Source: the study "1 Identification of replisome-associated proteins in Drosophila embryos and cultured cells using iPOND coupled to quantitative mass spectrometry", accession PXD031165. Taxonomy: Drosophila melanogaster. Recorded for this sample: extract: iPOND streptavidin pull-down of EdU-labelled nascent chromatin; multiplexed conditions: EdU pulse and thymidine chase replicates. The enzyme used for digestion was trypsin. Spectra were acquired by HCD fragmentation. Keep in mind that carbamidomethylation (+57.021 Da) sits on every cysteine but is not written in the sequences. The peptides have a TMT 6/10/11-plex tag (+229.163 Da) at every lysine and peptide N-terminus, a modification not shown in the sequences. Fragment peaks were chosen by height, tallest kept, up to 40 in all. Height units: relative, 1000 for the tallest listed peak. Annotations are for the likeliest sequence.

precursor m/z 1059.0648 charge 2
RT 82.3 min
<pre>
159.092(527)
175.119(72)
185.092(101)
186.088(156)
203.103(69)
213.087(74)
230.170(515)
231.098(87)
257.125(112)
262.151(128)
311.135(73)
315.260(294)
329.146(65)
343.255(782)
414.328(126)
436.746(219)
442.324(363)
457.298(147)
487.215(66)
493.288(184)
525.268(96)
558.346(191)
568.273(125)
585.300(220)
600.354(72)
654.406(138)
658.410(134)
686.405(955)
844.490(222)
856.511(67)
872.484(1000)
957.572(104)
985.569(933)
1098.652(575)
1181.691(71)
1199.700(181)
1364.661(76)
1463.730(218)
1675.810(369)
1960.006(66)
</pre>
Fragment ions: 175.12: y1; 262.15: y2; 585.30: y5; 1364.66: y14; 1463.73: y15; 1675.81: y17; 343.26: b1; 442.32: b2; 654.41: b4; 568.27: y5-NH3; 315.26: a1; 414.33: a2; 230.17: whole tag
Possible sequences:
- LVPDVSGGFGGFGLPPESR (90%)
PTMs: only the fixed ones
Chemical formula: C94[13C]4H150N23[15N]O28
Error: -0.3 ppm
Explained intensity: 34%
Order not shown by the fragments: P3-D4, S6-L14, P15-E17